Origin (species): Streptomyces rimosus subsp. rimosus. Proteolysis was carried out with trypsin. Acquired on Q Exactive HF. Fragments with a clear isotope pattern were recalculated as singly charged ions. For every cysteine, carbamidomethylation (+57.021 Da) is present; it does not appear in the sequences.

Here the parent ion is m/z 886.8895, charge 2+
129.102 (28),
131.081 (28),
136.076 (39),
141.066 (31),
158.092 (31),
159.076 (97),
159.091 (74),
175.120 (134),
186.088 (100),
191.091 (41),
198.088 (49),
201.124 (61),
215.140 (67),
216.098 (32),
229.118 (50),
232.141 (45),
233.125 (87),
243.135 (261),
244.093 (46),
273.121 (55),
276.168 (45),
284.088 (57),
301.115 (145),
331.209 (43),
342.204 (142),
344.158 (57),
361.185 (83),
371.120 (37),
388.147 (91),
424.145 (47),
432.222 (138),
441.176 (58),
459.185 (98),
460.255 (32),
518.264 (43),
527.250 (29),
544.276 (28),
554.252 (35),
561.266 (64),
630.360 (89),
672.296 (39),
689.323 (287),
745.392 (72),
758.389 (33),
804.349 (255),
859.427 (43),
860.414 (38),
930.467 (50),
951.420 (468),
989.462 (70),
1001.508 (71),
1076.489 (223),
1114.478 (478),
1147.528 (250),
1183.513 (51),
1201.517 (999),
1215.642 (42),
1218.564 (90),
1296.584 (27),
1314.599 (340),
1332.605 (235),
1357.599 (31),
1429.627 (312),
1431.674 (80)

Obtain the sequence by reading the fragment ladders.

A neutral mass of 1771.764 Da follows from the precursor at m/z 886.8895 with charge 2+.

The y series goes from the C-terminus, and its starting value is water plus a proton (19.018):
y1 175.120: +156.102 = R
y? 361.185: +186.065 = possibly W, or A + D, or E + G
y? 432.222: +71.037 = A
y? 561.266: +129.044 = E
y? 689.323: +128.057 = Q
y? 804.349: +115.026 = D
y? 951.420: +147.071 = F
y? 1114.478: +163.058 = Y
y? 1201.517: +87.039 = S
y? 1314.599: +113.082 = L/I
y? 1429.627: +115.028 = D
Subtracting the last y ion from MH+: 343.14 = a gap that this step does not resolve

b series, N-terminal end first, starting from the mass of a proton (1.007):
b2 159.076: +158.069 = possibly A + S, or G + T
b3 216.098: +57.022 = G
b4 344.158: +128.060 = Q
b5 459.185: +115.027 = D

That gives <158.069>GQDLSYFDQEA<186.065>R; these steps do not settle the rest. Each L may be isoleucine.

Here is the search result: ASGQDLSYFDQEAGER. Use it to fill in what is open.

158.069: AS, 158.069 by calculation
186.065: GE, 186.064 by calculation
Total: 1771.765 Da calculated, 1771.764 Da from the precursor.

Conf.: 0.99
Peaks accounted for: 1201.517 = y10; 1114.478 = y9; 951.420 = y8; 1314.599 = y11; 1429.627 = y12; 689.323 = y6; 804.349 = y7; 301.115 = int. GQD; 432.222 = y4; 175.120 = y1; 186.088 = int. GQ; 459.185 = b5; 159.076 = b2; 388.147 = int. SGQD; 361.185 = y3; 561.266 = y5; 201.124 = int. LS; 441.176 = b5-18; 344.158 = b4; 273.121 = int. SGQ; 1183.513 = y10-18; 229.118 = int. DL; 198.088 = b3-18; 244.093 = int. QD; 136.076 = imm. Y; 672.296 = y6-17; 216.098 = b3; 158.092 = y1-17; 141.066 = b2-18; 131.081 = a2; 1296.584 = y11-18